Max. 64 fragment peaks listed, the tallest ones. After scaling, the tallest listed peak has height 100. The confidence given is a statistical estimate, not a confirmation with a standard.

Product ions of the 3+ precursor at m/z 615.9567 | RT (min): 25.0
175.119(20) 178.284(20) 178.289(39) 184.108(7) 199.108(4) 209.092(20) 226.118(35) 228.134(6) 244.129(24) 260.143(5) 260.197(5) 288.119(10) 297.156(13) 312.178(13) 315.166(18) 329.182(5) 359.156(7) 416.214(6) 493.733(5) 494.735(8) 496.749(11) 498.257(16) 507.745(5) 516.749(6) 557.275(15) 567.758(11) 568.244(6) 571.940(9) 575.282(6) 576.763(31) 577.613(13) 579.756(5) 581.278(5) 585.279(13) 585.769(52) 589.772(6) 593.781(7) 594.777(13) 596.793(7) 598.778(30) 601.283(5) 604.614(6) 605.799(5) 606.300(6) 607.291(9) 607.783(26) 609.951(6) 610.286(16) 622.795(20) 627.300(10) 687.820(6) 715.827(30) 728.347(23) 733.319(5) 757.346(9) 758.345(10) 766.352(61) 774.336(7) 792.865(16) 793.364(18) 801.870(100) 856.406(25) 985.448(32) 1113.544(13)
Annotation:
y1 +R: 175.12
y2 +H: 312.18
y3 +W: 498.26
y4 +E: 627.30
y5 +T: 728.35
y6 +Q: 856.41
y7 +E: 985.45
y8 +K: 1113.54
y8^2: 557.28
y9^2 +M: 622.80
y11^2 +GE: 715.83
y12^2 +T: 766.35
y13^2 +A: 801.87
y14^3 +K: 577.61
b2 +DK: 244.13
b3 +A: 315.17
b4 +T: 416.21
b7 +GEM: 733.32
b11^2: 610.29
y12-H2O^2: 757.35
y13-H2O^2: 792.87
y13-NH3^2: 793.36
b2-H2O: 226.12
b3-H2O: 297.16
b11-H2O^2: 601.28
parent-H2O^3: 609.95
int MK: 260.14
int TGE: 288.12
int EQT: 359.16
Potential peptides:
* DKATGEMKEQTEWHR, probability 99%
Elemental formula: C77H120N24O27S
Share of listed intensity explained: 58%
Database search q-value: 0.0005
Protein match: Single-stranded DNA-binding protein (ssb, P0AGE2)
Protein positions: 43-57
Protein's organism: Escherichia coli
Neutral mass: 1844.848 Da
Stretches of unproven order: G5-E6

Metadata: The material is from Escherichia coli. Conditions of this sample: run type: fraction series; strain: K12; material: affinity pull-down eluate from cell lysate; genotype: SPA-tagged rpoB; treatment: anti-FLAG pull-down, bait RpoB; extract: sulfo-SDA crosslinked tryptic peptides, peptide size exclusion fraction; fraction: SEC fraction 11. Digestion enzyme: trypsin. The mass spectrometer used for acquisition was Orbitrap Fusion Lumos.